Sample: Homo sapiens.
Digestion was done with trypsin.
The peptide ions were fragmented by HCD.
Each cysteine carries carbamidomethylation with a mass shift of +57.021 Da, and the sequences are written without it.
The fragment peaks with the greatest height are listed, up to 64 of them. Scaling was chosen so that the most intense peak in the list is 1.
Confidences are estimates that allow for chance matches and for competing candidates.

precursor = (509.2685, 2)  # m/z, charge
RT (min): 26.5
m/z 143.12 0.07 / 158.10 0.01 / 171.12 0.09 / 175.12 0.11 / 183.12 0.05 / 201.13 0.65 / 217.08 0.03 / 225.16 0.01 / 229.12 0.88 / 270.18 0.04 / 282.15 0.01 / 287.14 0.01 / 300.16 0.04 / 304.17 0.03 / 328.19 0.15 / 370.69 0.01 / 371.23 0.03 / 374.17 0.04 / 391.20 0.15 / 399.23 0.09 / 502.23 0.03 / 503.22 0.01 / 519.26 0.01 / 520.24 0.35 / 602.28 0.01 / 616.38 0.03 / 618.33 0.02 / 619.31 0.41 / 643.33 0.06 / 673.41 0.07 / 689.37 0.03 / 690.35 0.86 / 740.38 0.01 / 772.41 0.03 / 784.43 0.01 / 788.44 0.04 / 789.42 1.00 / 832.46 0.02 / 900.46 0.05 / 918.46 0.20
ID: VEVAVESQ(deam)R - 99%
Theoretical neutral mass: 1016.5138 Da | Precursor mass error: +8.5 ppm | Share of listed intensity explained: 93% | Protein's organism: Homo sapiens | Precursor neutral mass: 1016.522 Da
Fragment ions: 789.42 y(7) | 229.12 b(2) | 690.35 y(6) | 201.13 a(2) | 619.31 y(5) | 520.24 y(4) | 918.46 y(8) | 391.20 y(3) | 328.19 b(3) | 175.12 y(1) | 399.23 b(4) | 171.12 internal VA | 143.12 internal VA-28 | 900.46 y(8)-18 | 270.18 internal VAV | 374.17 y(3)-17 | 300.16 internal EVA | 217.08 internal ES | 502.23 y(4)-18 | 304.17 y(2) | 371.23 a(4) | 287.14 y(2)-17 | 282.15 internal EVA-18 | 503.22 y(4)-17 | 158.10 y(1)-17 | 602.28 y(5)-17